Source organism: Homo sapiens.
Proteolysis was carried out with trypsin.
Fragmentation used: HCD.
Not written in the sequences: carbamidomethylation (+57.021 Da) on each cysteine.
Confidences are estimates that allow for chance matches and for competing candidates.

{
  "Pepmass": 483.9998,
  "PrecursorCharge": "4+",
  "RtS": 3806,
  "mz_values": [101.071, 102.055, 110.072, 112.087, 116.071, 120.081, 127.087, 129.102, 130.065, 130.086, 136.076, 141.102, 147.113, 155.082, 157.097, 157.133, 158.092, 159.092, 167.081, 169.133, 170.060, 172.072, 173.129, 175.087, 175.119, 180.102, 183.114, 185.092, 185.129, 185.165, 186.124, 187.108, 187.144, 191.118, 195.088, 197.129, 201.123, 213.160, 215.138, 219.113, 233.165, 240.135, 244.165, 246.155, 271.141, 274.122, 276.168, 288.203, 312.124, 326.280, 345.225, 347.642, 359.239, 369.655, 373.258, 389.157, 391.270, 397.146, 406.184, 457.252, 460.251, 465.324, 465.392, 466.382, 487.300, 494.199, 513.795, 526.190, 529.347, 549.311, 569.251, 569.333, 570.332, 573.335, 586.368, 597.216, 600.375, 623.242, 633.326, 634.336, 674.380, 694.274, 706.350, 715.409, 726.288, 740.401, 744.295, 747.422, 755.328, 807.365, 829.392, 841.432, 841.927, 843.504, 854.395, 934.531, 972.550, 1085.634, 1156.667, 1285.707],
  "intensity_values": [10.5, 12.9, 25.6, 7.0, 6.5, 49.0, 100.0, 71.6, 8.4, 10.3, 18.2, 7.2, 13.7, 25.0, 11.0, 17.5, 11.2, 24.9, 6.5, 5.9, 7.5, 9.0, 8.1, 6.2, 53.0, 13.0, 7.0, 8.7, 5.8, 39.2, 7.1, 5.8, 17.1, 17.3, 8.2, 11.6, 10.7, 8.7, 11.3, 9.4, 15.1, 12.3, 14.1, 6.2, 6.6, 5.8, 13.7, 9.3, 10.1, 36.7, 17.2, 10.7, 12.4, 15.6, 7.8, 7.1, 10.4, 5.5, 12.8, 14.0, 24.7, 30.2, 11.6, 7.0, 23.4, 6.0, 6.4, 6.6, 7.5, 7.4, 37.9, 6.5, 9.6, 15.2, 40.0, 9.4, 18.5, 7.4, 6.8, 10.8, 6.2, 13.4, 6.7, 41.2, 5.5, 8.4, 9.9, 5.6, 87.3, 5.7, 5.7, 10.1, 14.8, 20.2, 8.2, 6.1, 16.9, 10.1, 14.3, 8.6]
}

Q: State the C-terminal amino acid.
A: Arginine, i.e. R.

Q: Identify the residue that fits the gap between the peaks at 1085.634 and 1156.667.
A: Measured gap 71.033 versus residue mass 71.037: a match to alanine (A).

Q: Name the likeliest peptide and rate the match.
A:
1) GPPSDGHEALEKEVQALR (99%)

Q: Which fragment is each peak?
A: a2 = 127.087, y1 = 175.119, y6 = 715.409, y5 = 586.368, imm. H = 110.072, b2 = 155.082, y4 = 487.300, y7 = 843.504, y8 = 972.550, y15²⁺ M+1 = 841.927, y10 = 1156.667, imm. E = 102.055, y3 = 359.239, y1-NH3 = 158.092, imm. Q = 101.071, y15²⁺ = 841.432, y9 = 1085.634, y10-NH3²⁺ = 570.332, y2 = 288.203, y11 = 1285.707, y13²⁺ = 740.401, int(PSDGHE) = 623.242, b8²⁺ = 389.157, imm. R-NH3 = 112.087, int(PSDGH) = 494.199, int(SDGH) = 397.146

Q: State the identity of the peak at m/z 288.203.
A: m/z 288.203 is labelled y2, which refers to the last 2 residues (LR), charge 1+.